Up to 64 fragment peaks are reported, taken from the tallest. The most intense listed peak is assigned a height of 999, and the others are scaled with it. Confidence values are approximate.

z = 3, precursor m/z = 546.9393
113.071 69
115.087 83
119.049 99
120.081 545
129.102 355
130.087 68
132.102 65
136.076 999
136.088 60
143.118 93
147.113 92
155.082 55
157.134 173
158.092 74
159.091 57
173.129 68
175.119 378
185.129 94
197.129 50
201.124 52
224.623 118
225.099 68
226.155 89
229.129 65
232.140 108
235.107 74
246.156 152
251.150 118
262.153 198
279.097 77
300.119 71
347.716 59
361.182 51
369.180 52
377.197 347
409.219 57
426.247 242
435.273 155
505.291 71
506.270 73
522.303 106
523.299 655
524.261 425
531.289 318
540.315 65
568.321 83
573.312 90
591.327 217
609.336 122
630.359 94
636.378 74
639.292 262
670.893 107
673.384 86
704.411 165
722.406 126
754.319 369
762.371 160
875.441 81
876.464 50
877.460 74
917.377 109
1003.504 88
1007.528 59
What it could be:
- ALIHSSIYDDFMAR, probability 0.99
Modified residues: none
Molecular formula: C73H111N19O22S
Precursor mass error: +5.4 ppm
Explained intensity: 53%
Bond coverage: 11 of 13
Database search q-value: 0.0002
Observed mass: 1637.796 Da
Matched peaks:
175.119: y1
246.156: y2
377.197: y3
524.261: y4
639.292: y5
754.319: y6
917.377: y7
185.129: b2
435.273: b4
522.303: b5
609.336: b6
158.092: y1-NH3
229.129: y2-NH3
591.327: b6-H2O
704.411: b7-H2O
157.134: a2
173.129: SI-CO internal
201.124: SI internal
225.099: HS internal
251.150: IH internal
279.097: YD internal
120.081: imm F
136.076: imm Y

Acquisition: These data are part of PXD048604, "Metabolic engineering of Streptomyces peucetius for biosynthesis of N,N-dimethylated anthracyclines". The sample was prepared from Streptomyces peucetius subsp. caesius. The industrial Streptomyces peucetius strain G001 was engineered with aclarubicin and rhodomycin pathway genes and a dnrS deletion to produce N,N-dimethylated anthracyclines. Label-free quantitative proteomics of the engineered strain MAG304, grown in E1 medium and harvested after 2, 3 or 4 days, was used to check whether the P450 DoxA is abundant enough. The proteins underwent trypsin digestion. Run on Q Exactive HF, fragmented with HCD.